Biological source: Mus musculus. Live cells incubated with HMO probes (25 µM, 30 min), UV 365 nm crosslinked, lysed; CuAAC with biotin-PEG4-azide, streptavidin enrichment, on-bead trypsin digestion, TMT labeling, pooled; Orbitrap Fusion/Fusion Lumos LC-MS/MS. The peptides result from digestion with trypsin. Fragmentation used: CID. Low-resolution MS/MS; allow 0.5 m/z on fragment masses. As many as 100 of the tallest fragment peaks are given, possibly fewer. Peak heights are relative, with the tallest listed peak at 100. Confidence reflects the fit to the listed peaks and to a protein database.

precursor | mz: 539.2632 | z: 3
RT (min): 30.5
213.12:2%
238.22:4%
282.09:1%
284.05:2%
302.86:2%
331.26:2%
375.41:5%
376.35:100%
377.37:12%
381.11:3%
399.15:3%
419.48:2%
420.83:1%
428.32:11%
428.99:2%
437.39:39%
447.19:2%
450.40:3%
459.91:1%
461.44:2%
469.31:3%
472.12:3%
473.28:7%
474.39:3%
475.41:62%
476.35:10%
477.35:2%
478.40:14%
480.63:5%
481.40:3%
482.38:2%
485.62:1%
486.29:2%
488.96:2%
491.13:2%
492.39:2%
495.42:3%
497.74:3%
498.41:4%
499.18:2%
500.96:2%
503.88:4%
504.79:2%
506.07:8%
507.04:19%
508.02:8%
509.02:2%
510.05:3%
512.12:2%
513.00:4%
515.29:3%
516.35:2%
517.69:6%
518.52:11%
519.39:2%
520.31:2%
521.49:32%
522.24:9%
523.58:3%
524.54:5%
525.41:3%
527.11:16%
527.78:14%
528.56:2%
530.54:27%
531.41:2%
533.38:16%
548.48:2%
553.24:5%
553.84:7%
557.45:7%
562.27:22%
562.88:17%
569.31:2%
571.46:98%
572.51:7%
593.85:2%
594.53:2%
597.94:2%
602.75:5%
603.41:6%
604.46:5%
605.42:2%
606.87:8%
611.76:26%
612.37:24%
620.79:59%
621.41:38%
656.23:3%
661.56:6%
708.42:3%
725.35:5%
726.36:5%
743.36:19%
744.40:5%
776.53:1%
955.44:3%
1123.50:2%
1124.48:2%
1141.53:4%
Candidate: QSHSESSPDGEVK[+229.1629]
Confidence: high
Modifications: a TMT 6/10/11-plex tag on K13
Molecular formula: C63[13C]4H107N18[15N]O27
Theoretical neutral mass: 1614.7688 Da
Bond coverage: 7 of 12
From protein: Serine/arginine repetitive matrix protein 2 (Srrm2, Q8BTI8)
Position in protein: 845-857
Species: Mus musculus
Measured neutral mass: 1614.768 Da
What each peak is: 376.35 y1; 475.41 y2; 661.56 y4; 437.39 y6++; 524.54 y8++; 656.23 b6; 743.36 b7; 955.44 b9; 478.40 b9++; 507.04 b10++; 1141.53 b11; 571.46 b11++; 620.79 b12++; 428.32 y6-H2O++; 725.35 b7-H2O; 562.27 b11-H2O++; 611.76 b12-H2O++; 533.38 p-H2O+++; 377.37 y1 isotope; 476.35 y2 isotope